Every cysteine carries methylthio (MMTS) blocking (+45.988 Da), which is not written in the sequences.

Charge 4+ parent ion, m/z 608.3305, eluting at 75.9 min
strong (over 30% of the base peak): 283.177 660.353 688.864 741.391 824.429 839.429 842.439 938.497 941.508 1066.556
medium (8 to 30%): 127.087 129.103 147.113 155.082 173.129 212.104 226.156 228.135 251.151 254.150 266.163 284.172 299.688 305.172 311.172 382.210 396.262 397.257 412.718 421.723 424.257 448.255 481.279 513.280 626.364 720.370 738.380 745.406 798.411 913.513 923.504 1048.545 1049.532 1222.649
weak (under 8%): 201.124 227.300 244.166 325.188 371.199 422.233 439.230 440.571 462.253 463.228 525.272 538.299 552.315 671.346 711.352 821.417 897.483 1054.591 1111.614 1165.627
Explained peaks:
147.113  y1 +K
284.172  y2 +H
397.257  y3 +L
305.172  y5^2 +PD
738.380  y6 +E
839.429  y7 +T
938.497  y8 +V
1066.556  y9 +Q
1165.627  y10 +V
1222.649  y11 +G
660.353  y12^2 +P
440.571  y12^3
688.864  y13^2 +G
745.406  y14^2 +L
513.280  b4
626.364  b5 +L
741.391  b6 +D
371.199  b6^2
842.439  b7 +T
421.723  b7^2
941.508  b8 +V
1054.591  b9 +L
1111.614  b10 +G
129.103  y1-H2O
266.163  y2-H2O
720.370  y6-H2O
821.417  y7-H2O
1048.545  y9-H2O
1049.532  y9-NH3
525.272  y9-NH3^2
127.087  b2-NH3^2
824.429  b7-H2O
412.718  b7-H2O^2
923.504  b8-H2O
462.253  b8-H2O^2
913.513  a8
155.082  internal GP
173.129  internal TV-CO
201.124  internal TV
212.104  internal GPG
228.135  internal VQ
251.151  internal LH
254.150  internal PGV
311.172  internal GPGV
325.188  internal LGPG
382.210  internal PGVQ
463.228  internal PDLH
481.279  internal PGVQV
Rank 1: LRNELDTVLGPGVQVTEPDLHK
Certainty: 50%
Alternatives: LRNEIDTVLGPGVQVTEPDLHK (confidence 50%)
Neutral mass: 2429.293 Da

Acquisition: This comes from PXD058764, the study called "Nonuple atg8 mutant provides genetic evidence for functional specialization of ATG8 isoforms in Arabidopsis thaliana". Sample organism: Arabidopsis thaliana. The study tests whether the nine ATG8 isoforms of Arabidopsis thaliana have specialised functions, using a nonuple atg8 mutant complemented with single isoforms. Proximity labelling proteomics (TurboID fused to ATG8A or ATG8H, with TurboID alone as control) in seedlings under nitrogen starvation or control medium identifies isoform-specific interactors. Experimental condition: strain: Col-0; material: seedlings, 7-day-old; extract: streptavidin pull-down of biotinylated proteins, on-bead trypsin digest. Proteolytic enzyme: trypsin. Acquisition: HCD on Orbitrap Exploris 480.